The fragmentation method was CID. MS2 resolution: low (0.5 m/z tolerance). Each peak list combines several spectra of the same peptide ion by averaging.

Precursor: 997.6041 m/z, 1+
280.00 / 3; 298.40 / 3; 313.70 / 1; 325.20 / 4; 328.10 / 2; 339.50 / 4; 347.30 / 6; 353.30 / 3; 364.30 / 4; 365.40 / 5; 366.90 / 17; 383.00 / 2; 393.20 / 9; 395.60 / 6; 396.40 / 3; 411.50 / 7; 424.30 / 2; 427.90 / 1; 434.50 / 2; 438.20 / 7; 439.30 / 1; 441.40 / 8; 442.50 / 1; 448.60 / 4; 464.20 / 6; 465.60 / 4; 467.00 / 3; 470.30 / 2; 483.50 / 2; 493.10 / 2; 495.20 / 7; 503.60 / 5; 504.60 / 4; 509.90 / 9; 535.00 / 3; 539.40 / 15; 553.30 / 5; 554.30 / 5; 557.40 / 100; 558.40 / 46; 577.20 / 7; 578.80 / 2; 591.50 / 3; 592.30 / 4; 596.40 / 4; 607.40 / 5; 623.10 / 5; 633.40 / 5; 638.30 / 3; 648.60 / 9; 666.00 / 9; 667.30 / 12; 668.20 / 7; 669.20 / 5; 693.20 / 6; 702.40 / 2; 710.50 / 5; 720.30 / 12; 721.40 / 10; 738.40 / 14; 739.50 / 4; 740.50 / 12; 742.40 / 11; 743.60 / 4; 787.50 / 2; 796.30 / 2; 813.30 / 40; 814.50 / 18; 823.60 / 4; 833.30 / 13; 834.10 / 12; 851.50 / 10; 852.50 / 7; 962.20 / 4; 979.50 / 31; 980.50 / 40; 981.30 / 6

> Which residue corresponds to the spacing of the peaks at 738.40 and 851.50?
A difference of 113.10 is observed; it matches leucine or isoleucine (L/I), residue mass 113.08.

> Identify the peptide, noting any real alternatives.
IAAGQPLSIK
Match probability: 0.99

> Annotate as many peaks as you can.
mz,ion
557.40,y5
742.40,y7 +GQ
813.30,y8 +A
738.40,b8
851.50,b9 +I
539.40,y5-H2O
720.30,b8-H2O
979.50,precursor-H2O
980.50,precursor-NH3
558.40,y5 13C
739.50,b8 13C
743.60,y7 13C

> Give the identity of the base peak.
The ion y5 gives the peak at m/z 557.40; it corresponds to the last 5 residues (PLSIK), charge 1+.

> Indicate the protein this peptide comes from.
Biotin carboxylase (accC, P24182), residues 315 to 324.

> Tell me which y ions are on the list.
y5, y7 and y8.